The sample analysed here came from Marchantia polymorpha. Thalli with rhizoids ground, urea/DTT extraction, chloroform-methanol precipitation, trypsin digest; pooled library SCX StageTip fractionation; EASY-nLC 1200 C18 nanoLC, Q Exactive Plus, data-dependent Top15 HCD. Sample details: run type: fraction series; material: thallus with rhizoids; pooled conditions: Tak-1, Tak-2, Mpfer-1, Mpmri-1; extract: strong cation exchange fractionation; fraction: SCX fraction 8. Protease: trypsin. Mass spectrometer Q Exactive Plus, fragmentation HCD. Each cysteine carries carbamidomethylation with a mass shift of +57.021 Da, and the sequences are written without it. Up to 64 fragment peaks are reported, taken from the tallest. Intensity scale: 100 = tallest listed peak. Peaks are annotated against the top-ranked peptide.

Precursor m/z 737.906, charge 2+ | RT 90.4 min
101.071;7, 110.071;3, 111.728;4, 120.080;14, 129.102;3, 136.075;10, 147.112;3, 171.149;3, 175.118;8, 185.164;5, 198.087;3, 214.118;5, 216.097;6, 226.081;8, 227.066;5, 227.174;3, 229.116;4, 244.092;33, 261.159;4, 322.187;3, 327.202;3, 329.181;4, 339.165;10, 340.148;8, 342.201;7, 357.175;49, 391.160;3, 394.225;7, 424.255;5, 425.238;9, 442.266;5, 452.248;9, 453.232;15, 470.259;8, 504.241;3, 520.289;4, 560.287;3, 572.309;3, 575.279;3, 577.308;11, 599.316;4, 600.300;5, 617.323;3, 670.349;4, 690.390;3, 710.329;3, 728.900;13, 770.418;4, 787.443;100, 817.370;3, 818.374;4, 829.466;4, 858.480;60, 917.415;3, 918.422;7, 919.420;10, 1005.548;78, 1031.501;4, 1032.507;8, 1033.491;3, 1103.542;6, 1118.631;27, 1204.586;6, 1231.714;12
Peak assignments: y(1) +R (175.118) | y(2) +F (322.187) | y(4) +PT (520.289) | y(5) +G (577.308) | y(6) +L (690.390) | y(7) +P (787.443) | y(7)^2 (394.225) | y(8) +A (858.480) | y(9) +F (1005.548) | y(10) +L (1118.631) | y(11) +L (1231.714) | b(2) +QD (244.092) | b(3) +L (357.175) | b(4) +L (470.259) | b(5) +F (617.323) | y(7)-NH3 (770.418) | b(2)-H2O (226.081) | b(2)-NH3 (227.066) | b(3)-H2O (339.165) | b(3)-NH3 (340.148) | b(4)-H2O (452.248) | b(4)-NH3 (453.232) | b(5)-H2O (599.316) | b(5)-NH3 (600.300) | b(6)-H2O (670.349) | a(1) (101.071) | a(2) (216.097) | a(3) (329.181) | a(4) (442.266) | precursor-H2O^2 (728.900) | internal LL (227.174) | internal DL (229.116) | internal LF (261.159) | internal DLL (342.201) | immonium F (120.080)
Sequence: QDLLFAPLGPTFR [firm, 99%]
Formula: C70H107N17O18
Calculated mass: 1473.7980 Da
Bonds covered: 10 of 12
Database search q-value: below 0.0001
Taxon: Marchantia polymorpha
Measured neutral mass: 1473.797 Da
Order not shown by the fragments: Q1-D2, P10-T11